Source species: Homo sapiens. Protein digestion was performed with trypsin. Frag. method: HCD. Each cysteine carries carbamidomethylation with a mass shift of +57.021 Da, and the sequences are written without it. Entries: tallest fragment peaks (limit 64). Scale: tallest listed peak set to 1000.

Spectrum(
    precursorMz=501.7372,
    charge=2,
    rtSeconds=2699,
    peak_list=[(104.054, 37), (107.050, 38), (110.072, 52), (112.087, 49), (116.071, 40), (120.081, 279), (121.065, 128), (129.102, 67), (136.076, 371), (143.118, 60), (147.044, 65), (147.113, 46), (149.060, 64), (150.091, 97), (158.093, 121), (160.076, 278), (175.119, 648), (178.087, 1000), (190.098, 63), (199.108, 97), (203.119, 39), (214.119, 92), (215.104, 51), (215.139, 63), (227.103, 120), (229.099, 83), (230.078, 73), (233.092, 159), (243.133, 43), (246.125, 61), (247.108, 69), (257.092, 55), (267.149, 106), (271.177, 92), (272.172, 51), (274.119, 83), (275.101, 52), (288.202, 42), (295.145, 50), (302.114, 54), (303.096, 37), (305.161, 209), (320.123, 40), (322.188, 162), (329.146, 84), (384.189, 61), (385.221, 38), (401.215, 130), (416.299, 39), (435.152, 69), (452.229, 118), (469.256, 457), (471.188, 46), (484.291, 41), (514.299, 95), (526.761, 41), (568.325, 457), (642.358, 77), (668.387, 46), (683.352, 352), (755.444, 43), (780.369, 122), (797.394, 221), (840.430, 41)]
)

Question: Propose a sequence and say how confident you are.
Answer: (ac)-YNDVFFR
Conf.: 0.99

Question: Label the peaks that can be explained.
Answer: 175.119 -> y1; 322.188 -> y2; 469.256 -> y3; 568.325 -> y4; 683.352 -> y5; 797.394 -> y6; 320.123 -> b2; 435.152 -> b3; 158.093 -> y1-NH3; 305.161 -> y2-NH3; 452.229 -> y3-NH3; 780.369 -> y6-NH3; 302.114 -> b2-H2O; 303.096 -> b2-NH3; 178.087 -> a1; 215.104 -> int. DV; 230.078 -> int. ND; 267.149 -> int. FF-CO; 295.145 -> int. FF; 329.146 -> int. NDV; 112.087 -> imm. R-NH3; 120.081 -> imm. F; 136.076 -> imm. Y

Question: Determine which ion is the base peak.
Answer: m/z: 178.087 | Ion: a1 | Description: the first residue (Y), charge 1+, minus CO

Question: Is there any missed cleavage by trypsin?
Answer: Missed sites: 0.

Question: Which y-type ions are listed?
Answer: y1, y2, y3, y4, y5 and y6.